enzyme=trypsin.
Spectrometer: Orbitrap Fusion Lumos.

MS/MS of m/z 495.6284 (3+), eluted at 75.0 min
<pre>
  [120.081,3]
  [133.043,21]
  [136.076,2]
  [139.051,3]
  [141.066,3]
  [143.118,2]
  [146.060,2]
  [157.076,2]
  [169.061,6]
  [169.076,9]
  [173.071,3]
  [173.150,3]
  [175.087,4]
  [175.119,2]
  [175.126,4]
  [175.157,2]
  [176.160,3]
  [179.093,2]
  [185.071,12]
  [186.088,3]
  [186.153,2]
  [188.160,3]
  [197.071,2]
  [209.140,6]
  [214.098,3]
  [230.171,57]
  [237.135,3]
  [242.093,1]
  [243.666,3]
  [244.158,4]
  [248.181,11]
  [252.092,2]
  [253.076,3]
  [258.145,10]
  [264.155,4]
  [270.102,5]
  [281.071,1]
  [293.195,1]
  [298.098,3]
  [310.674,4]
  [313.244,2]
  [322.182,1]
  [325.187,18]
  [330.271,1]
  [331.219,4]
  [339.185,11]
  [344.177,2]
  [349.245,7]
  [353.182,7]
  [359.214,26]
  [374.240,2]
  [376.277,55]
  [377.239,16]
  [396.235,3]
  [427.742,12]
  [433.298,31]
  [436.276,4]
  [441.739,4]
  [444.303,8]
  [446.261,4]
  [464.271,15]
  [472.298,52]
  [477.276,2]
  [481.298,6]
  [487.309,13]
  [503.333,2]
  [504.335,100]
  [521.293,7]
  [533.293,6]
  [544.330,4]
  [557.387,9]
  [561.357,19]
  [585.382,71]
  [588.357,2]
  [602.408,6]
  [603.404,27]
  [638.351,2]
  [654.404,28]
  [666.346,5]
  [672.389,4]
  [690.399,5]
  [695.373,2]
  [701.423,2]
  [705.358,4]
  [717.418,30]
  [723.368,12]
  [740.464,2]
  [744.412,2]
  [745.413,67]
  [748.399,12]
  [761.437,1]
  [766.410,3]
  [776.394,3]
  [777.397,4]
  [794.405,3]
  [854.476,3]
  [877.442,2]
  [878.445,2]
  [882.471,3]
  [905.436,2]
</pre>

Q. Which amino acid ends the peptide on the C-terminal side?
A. Lysine, K.

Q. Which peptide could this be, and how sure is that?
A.
  [TMT6plex]-ELLC[Carbamidomethyl]HVAGK[TMT6plex], 99%

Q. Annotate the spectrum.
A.
m/z 504.335: y3
m/z 585.382: b3
m/z 745.413: b4
m/z 230.171: intact tag
m/z 376.277: y1
m/z 472.298: b2
m/z 433.298: y2
m/z 717.418: a4
m/z 603.404: y4
m/z 359.214: b1
m/z 133.043: imm. C(cam)
m/z 487.309: y3-17
m/z 557.387: a3
m/z 444.303: a2
m/z 209.140: internal HV-28
m/z 270.102: internal C[Carbamidomethyl]H-28
m/z 244.158: y3-17(2+)
m/z 331.219: a1
m/z 441.739: b5(2+)
m/z 882.471: b5
m/z 298.098: internal C[Carbamidomethyl]H
m/z 237.135: internal HV
m/z 854.476: a5
m/z 740.464: y5